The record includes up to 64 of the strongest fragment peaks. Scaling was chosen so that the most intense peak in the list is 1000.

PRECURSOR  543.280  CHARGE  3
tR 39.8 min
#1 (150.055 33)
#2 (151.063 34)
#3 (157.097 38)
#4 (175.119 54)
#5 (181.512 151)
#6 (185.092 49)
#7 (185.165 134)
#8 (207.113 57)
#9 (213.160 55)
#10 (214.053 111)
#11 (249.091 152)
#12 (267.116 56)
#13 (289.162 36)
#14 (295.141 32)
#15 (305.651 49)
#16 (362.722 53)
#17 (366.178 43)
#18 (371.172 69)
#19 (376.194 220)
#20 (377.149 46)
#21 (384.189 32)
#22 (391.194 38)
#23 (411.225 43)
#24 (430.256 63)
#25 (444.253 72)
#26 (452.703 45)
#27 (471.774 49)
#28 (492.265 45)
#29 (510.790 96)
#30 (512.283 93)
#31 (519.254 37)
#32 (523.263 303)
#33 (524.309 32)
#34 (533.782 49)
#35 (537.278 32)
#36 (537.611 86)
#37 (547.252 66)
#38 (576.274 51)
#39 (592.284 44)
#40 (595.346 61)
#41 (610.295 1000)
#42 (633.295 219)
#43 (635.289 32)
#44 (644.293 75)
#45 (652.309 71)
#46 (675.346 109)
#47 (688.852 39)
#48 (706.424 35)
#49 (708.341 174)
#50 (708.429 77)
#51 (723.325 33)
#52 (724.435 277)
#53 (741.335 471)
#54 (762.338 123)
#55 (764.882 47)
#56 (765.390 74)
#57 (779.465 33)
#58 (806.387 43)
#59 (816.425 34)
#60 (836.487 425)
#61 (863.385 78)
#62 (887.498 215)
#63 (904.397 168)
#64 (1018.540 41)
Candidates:
#1 VLKPGGTAYMSFSNR (almost certain, 99%)
Monoisotopic mass: 1626.8188 Da | Matched intensity: 58% | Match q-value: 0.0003 | Taxon: Chlamydomonas reinhardtii | Residues whose order the peaks leave open: P4-A8
Annotation:
#1 (150.055 33) none
#2 (151.063 34) none
#3 (157.097 38) none
#4 (175.119 54) y1
#5 (181.512 151) none
#6 (185.092 49) none
#7 (185.165 134) a2
#8 (207.113 57) none
#9 (213.160 55) b2
#10 (214.053 111) none
#11 (249.091 152) none
#12 (267.116 56) none
#13 (289.162 36) y2
#14 (295.141 32) none
#15 (305.651 49) y5^2+
#16 (362.722 53) b8^2+
#17 (366.178 43) none
#18 (371.172 69) y6^2+
#19 (376.194 220) y3
#20 (377.149 46) none
#21 (384.189 32) internal PGGTA
#22 (391.194 38) none
#23 (411.225 43) none
#24 (430.256 63) none
#25 (444.253 72) b9^2+
#26 (452.703 45) y7^2+
#27 (471.774 49) none
#28 (492.265 45) none
#29 (510.790 96) none
#30 (512.283 93) none
#31 (519.254 37) none
#32 (523.263 303) y4
#33 (524.309 32) none
#34 (533.782 49) none
#35 (537.278 32) prec-18^3+
#36 (537.611 86) none
#37 (547.252 66) internal PGGTAY
#38 (576.274 51) none
#39 (592.284 44) y5-18
#40 (595.346 61) none
#41 (610.295 1000) y5
#42 (633.295 219) none
#43 (635.289 32) y12-18^2+
#44 (644.293 75) y12^2+
#45 (652.309 71) none
#46 (675.346 109) none
#47 (688.852 39) none
#48 (706.424 35) b8-18
#49 (708.341 174) y13^2+
#50 (708.429 77) none
#51 (723.325 33) y6-18
#52 (724.435 277) b8
#53 (741.335 471) y6
#54 (762.338 123) none
#55 (764.882 47) y14^2+
#56 (765.390 74) y14^2+ M+1
#57 (779.465 33) none
#58 (806.387 43) none
#59 (816.425 34) none
#60 (836.487 425) none
#61 (863.385 78) none
#62 (887.498 215) b9
#63 (904.397 168) y7
#64 (1018.540 41) b10

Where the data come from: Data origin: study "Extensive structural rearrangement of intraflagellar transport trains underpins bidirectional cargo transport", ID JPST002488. Species of origin: Chlamydomonas reinhardtii. Deciliated cilia cross-linked in situ with 1 mM DSSO, acetone precipitated, reduced, alkylated, digested with trypsin/LysC, C18 desalted, fractionated by Superdex 30 size exclusion chromatography; Orbitrap Eclipse LC-MS with FAIMS at several compensation voltages. Conditions of this sample: strain: CC-4422 (dhc1b-3, mt+); genotype: dhc1b-3 temperature-sensitive dynein-2 heavy chain mutant; material: cilia; treatment: 34 °C for 10 hours, in situ DSSO cross-linking; medium: Tris-acetate-phosphate (TAP); extract: DSSO cross-linked peptides, size exclusion chromatography fraction; fraction: SEC B12. Peptides were generated by digestion with trypsin. MS instrument: Orbitrap Eclipse.